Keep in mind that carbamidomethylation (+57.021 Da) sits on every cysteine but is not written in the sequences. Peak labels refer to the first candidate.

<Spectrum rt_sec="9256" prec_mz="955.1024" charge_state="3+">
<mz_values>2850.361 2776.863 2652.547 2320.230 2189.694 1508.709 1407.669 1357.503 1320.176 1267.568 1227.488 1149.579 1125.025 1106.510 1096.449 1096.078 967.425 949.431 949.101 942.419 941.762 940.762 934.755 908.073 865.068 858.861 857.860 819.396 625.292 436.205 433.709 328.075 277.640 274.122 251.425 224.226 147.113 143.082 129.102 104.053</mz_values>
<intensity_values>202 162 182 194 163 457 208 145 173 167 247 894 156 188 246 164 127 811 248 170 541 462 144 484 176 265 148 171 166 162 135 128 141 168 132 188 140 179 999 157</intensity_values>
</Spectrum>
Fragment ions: 147.113 is y1 +K; 436.205 is y4 +DSS; 1149.579 is y10; 1407.669 is y12 +EE; 1508.709 is y13 +T; 143.082 is b1 +[+43.0058]-V; 274.122 is b2 +M; 1096.449 is b11; 1227.488 is b12 +M; 857.860 is b16++; 129.102 is y1-H2O; 949.101 is precursor-H2O+++; 949.431 is precursor-NH3+++; 104.053 is Imm-M
Sequence: [+43.0058]-VMAGNHGEDAAMKTEEPLFQVEDSSK
How sure: probable
Modified residues: carbamylation on the N-terminus
Mass error: +1.9 ppm
Backbone bonds with an ion: 9 of 25
Taxon: Homo sapiens
Stretches of unproven order: A3-A11, P17-E22, D23-S25

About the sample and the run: The sample derives from Homo sapiens. Sample details: material: cells; strain: 143B.TK- and its rho0 derivative (mixed); method: SILAC labelling, Q Exactive; silac mix: rho0 cells versus parental 143B.TK- cells. Proteolysis was carried out with trypsin. Precursor fragmentation: HCD.